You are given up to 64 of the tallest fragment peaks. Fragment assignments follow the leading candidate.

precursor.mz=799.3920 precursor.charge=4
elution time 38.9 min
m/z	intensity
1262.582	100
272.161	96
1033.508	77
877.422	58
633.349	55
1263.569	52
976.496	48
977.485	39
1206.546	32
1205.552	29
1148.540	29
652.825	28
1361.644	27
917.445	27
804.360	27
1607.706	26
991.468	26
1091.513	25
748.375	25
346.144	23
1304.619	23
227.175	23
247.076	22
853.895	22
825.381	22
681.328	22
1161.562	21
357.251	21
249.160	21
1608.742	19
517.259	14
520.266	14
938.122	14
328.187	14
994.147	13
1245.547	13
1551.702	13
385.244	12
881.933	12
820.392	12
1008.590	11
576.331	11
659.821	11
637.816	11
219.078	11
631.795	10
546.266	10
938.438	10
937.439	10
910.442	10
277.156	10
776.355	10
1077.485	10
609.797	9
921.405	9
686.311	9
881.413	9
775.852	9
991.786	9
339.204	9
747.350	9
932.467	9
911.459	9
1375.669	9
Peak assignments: 520.266 y3, 633.349 y4, 748.375 y5, 877.422 y6, 1033.508 y8, 517.259 y8++, 1148.540 y9, 1262.582 y10, 631.795 y10++, 1361.644 y11, 681.328 y11++, 1607.706 y13, 804.360 y13++, 853.895 y14++, 910.442 y15++, 937.439 y24+++, 994.147 y26+++, 272.161 b3, 385.244 b4, 976.496 b9, 652.825 b12++, 1375.669 b13, 917.445 b17++, 1245.547 y10-NH3, 357.251 a4, 219.078 int(DM-CO), 247.076 int(DM), 249.160 int(LY-CO), 277.156 int(LY), 328.187 int(LVD), 346.144 int(VDM)
Likeliest peptide: TLGLYGKDQQEAALVDMVNDGVEDLRC(cam)K(cam)
How sure: 0.60
Runners-up: TLGLYGKDQQEAALVDMVNDGVED(cam)LRC(cam)K (confidence 0.10)

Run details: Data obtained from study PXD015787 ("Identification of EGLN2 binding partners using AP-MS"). The sample was sourced from Homo sapiens. Protease: trypsin. Fragment spectra were generated by HCD and measured on Q Exactive.